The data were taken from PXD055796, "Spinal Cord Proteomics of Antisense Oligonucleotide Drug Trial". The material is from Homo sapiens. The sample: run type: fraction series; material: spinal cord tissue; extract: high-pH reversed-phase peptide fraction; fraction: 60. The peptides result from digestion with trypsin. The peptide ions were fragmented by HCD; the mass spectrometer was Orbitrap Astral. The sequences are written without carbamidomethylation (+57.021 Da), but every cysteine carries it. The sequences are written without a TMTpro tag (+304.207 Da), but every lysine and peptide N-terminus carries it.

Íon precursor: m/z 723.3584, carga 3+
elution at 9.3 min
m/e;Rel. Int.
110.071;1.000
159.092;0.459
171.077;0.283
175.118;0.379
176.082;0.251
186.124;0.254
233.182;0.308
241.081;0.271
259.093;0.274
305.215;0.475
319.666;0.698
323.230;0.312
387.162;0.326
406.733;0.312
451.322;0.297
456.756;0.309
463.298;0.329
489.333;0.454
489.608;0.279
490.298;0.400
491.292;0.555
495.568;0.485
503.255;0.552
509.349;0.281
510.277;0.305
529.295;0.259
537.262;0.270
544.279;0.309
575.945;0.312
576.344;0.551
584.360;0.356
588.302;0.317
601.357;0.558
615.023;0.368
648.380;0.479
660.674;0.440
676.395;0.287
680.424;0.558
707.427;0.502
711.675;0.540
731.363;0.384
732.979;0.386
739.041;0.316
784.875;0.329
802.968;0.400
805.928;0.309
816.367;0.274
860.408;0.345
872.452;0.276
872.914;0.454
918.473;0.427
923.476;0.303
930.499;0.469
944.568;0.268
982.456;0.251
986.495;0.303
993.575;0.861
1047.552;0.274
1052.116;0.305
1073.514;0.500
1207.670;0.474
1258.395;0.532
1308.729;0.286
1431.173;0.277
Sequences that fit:
1) WM[+15.9949]QSELNVEEVVNDR, 99%
Modified residues: oxidation on M2 | Formula: C86[13C]7H147N23[15N]2O32S | Calculated monoisotopic mass: 2167.0540 Da | Mass error: -0.3 ppm | Intensity explained: 19% | Cleavages seen: 7 of 14 | Protein match: Protein MIX23 (MIX23, Q4VC31) | Protein positions: 111-125 | Precursor neutral mass: 2167.053 Da | Order not fixed by the main ion series: M2-E5, N7-V8, E10-V11, V12-D14
Ion assignments: 491.292 b1, 503.255 y4, 1073.514 y9, 305.215 intact tag, 159.092 imm W, 731.363 y6, 175.118 y1, 860.408 y7, 463.298 a1, 387.162 y3-NH3, 537.262 y9^2, 982.456 b5